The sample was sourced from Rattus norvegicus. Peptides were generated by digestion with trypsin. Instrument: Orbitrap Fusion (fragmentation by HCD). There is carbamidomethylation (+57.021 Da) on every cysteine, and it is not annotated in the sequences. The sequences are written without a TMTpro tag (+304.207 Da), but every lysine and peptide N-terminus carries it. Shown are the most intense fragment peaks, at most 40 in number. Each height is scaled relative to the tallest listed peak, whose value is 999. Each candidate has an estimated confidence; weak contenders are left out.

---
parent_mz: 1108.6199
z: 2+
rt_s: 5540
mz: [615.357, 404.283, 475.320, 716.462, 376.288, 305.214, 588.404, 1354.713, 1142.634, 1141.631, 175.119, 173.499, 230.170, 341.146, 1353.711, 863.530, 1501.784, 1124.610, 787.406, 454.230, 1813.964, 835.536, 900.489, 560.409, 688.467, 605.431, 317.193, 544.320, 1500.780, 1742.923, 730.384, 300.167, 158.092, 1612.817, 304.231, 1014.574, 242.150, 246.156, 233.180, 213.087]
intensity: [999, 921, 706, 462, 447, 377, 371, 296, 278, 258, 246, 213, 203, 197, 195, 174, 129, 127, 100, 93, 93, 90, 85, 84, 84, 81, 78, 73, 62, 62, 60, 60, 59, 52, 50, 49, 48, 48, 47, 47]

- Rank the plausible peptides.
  {"VALQFPDQLLGDAGAVAAR": "high, 99%"}

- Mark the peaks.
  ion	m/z
y7+	615.357
b1+	404.283
b2+	475.320
b4+	716.462
a1+	376.288
tag ion	305.214
b3+	588.404
y14+ isotope	1354.713
y12+ isotope	1142.634
y12+	1141.631
y1+	175.119
internal-PDQ	341.146
y14+	1353.711
b5+	863.530
y12-NH3+	1124.610
y9+	787.406
internal-PDQL	454.230
a5+	835.536
y10+	900.489
a3+	560.409
a4+	688.467
y3+	317.193
y6+	544.320
y15+	1500.780
y8+	730.384
y3-NH3+	300.167
y1-NH3+	158.092
internal-LQ	242.150
y2+	246.156
internal-PD	213.087